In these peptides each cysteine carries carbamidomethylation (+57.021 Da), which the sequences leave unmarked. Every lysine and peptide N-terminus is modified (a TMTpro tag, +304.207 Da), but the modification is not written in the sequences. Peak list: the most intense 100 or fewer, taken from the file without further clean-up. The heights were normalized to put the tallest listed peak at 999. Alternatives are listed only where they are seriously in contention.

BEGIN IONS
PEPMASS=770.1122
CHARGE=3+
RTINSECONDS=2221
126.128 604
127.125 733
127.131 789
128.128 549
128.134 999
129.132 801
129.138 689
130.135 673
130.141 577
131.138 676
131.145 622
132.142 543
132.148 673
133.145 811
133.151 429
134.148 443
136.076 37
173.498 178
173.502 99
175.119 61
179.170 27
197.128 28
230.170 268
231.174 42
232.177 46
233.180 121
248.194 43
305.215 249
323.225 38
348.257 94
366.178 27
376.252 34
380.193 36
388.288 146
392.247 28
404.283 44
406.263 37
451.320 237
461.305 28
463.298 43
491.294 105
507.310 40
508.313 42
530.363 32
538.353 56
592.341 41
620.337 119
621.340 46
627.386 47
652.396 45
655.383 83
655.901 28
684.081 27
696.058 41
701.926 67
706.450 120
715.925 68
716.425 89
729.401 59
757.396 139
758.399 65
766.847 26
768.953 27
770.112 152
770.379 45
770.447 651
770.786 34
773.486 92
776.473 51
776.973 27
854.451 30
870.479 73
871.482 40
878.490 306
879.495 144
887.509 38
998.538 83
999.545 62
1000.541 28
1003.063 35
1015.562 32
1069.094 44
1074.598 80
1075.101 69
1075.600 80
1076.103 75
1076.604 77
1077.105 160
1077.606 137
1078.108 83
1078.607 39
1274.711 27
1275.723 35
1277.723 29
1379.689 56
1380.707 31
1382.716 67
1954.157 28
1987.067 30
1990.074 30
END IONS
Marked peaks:
- 451.320: y1+
- 538.353: y2+
- 652.396: y3+
- 878.490: y5+
- 655.901: y6++
- 776.473: y8++
- 491.294: b1+
- 620.337: b2+
- 757.396: b3+
- 870.479: b4+
- 998.538: b5+
- 715.925: b6++
- 463.298: a1+
- 592.341: a2+
- 729.401: a3+
- 770.112: p+++
- 380.193: int. EHL
- 305.215: intact tag
- 126.128: tag reporter
- 127.125: tag reporter
- 127.131: tag reporter
- 128.128: tag reporter
- 128.134: tag reporter
- 129.132: tag reporter
- 129.138: tag reporter
- 130.135: tag reporter
- 130.141: tag reporter
- 131.138: tag reporter
- 131.145: tag reporter
- 132.142: tag reporter
- 132.148: tag reporter
- 133.145: tag reporter
- 133.151: tag reporter
- 134.148: tag reporter
- 621.340: b2+ 13C
- 716.425: b6++ 13C
- 758.399: b3+ 13C
- 776.973: y8++ 13C
- 871.482: b4+ 13C
- 879.495: y5+ 13C
- 999.545: b5+ 13C
- 1000.541: b5+ 13C2
Putative peptide: WEHLQKPENSK
P(correct): 99%
Alternative assignments: none
Mods: only the fixed ones
Formula: C86[13C]21H169N21[15N]6O28
Mass error: -0.4 ppm
Explained intensity: 76%
Cleavages seen: 9 of 10
From protein: Sortilin (Sort1, O54861)
Residues: 435-445
Measured neutral mass: 2307.315 Da
Residues the ladder does not order: P7-E8

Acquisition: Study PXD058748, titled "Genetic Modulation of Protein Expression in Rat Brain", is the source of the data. Sample organism: Rattus norvegicus. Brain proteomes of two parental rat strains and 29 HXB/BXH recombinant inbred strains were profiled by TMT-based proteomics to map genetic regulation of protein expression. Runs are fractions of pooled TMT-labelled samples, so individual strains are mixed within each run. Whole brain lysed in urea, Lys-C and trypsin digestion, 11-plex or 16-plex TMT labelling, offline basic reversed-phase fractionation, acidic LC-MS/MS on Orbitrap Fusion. Sample details: material: whole brain. The protein sample was treated with trypsin for digestion. The measurements used Orbitrap Fusion as the mass spectrometer and HCD for fragmentation.